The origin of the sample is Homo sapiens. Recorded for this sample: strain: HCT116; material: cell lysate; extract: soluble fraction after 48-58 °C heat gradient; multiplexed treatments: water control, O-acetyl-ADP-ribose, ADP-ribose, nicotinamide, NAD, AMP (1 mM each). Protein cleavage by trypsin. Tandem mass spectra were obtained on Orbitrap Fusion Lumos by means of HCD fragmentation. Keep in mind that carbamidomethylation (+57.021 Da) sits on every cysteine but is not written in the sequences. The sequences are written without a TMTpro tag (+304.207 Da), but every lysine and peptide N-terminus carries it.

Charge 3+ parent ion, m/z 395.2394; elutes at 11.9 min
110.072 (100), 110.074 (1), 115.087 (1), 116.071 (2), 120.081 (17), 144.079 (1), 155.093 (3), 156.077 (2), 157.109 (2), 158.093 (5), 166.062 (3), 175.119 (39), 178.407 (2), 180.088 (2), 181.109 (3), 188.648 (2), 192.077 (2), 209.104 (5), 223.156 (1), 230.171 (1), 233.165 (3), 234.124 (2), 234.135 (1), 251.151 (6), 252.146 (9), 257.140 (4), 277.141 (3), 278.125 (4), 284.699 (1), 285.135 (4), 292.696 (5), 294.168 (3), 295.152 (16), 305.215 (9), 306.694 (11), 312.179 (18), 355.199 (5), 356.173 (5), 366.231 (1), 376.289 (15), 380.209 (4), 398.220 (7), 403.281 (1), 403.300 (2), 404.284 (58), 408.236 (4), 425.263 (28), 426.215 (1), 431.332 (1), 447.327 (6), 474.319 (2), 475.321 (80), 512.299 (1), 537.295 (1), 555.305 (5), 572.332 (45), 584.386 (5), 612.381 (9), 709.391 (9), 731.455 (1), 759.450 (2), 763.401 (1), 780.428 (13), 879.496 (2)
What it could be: {"VAHFIHR": 0.99}
Chemical formula: C49[13C]7H87N15[15N]2O11; Precursor error: +1.5 ppm; Matched intensity: 89%; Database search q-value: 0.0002; Source protein: Serine hydroxymethyltransferase, cytosolic (SHMT1, P34896); Residues: 421-427; Measured neutral mass: 1182.696 Da; Stretches of unproven order: none
Explained peaks:
imm H: 110.072
imm F: 120.081
y1-H2O: 157.109
y1-NH3: 158.093
y1: 175.119
int(AH-CO): 181.109
int(AH): 209.104
int(IH-CO): 223.156
int(IH): 251.151
int(HF-CO): 257.140
int(HF): 285.135
y2-H2O: 294.168
y2-NH3: 295.152
whole tag: 305.215
b3 2+: 306.694
y2: 312.179
y5 2+: 355.199
int(AHF): 356.173
a1: 376.289
int(HFI): 398.220
b1: 404.284
y3-NH3: 408.236
y3: 425.263
a2: 447.327
b2: 475.321
y4-NH3: 555.305
y4: 572.332
a3: 584.386
b3: 612.381
y5: 709.391
a4: 731.455
b4: 759.450
y6-NH3: 763.401
y6: 780.428